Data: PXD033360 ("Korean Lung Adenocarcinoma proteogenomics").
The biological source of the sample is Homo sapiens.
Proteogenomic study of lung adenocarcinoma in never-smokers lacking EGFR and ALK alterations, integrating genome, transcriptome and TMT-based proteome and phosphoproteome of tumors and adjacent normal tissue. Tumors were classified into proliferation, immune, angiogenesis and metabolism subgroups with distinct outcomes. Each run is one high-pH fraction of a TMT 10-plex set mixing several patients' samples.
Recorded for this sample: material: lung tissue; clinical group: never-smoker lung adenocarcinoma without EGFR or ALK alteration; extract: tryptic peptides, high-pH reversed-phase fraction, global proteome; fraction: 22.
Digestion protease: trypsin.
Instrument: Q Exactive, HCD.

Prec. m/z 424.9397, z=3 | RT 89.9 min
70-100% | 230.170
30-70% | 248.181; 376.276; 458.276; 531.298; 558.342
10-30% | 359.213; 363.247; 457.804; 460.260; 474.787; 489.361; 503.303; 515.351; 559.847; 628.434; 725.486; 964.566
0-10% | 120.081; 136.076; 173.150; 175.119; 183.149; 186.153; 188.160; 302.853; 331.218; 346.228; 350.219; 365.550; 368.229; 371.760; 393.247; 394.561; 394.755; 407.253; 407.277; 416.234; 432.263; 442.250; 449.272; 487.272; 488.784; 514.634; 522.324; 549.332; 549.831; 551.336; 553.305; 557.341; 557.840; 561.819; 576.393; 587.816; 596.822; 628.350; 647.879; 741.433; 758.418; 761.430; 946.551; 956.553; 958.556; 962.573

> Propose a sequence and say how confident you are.
(+229.16)-ETAPLRK(+229.16)
ID confidence: 99%

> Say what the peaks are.
  230.170 cleaved tag
  531.298 b3
  376.276 y1
  460.260 b2
  363.247 y4-NH3++
  725.486 y4-NH3
  359.213 b1
  515.351 y2-NH3
  628.434 y3-NH3
  503.303 a3
  457.804 y6++
  331.218 a1
  432.263 a2
  371.760 y4++
  741.433 b5
  449.272 b6++
  442.250 b2-H2O
  407.277 y5++
  628.350 b4

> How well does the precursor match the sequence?
With a calculated m/z of 424.9395, the error comes to +0.4 ppm.

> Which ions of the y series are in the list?
y1, y4, y5 and y6.

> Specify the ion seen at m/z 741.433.
mz=741.433; ion=b5; description=the first 5 residues (ETAPL), charge 1+

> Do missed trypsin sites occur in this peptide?
Missed after R6; count 1.